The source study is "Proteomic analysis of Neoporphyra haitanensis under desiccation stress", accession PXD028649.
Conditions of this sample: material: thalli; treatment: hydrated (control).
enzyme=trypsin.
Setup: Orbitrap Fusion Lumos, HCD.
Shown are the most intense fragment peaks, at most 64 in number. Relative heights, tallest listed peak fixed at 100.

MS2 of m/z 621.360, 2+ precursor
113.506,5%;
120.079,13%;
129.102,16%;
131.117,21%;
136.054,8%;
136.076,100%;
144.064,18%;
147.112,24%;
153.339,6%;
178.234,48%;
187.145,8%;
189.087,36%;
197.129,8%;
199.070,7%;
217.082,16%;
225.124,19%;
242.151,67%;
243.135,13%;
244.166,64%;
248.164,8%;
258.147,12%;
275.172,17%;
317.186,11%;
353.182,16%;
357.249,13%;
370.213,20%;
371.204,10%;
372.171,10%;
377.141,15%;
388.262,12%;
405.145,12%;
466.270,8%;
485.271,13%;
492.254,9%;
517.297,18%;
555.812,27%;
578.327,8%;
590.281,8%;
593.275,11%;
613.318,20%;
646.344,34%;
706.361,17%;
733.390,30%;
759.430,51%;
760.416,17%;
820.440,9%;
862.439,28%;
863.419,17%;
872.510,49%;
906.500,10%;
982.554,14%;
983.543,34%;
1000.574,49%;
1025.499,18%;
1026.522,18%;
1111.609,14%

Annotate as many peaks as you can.
147.112 → y1 +K
275.172 → y2 +Q
388.262 → y3 +I
517.297 → y4 +E
646.344 → y5 +E
759.430 → y6 +L
872.510 → y7 +L
1000.574 → y8 +Q
242.151 → b2 +IQ
370.213 → b3 +Q
129.102 → y1-H2O
258.147 → y2-NH3
982.554 → y8-H2O
983.543 → y8-NH3
1111.609 → y9-NH3
555.812 → y9-H2O++
225.124 → b2-NH3
353.182 → b3-NH3
466.270 → b4-NH3
243.135 → internal LE

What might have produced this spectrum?
IQQLLEEIQK
Conf.: 99%
Alternatives: nothing close

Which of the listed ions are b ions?
b2 and b3.

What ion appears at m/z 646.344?
m/z: 646.344 | Ion: y5 | Description: the last 5 residues (EEIQK), charge 1+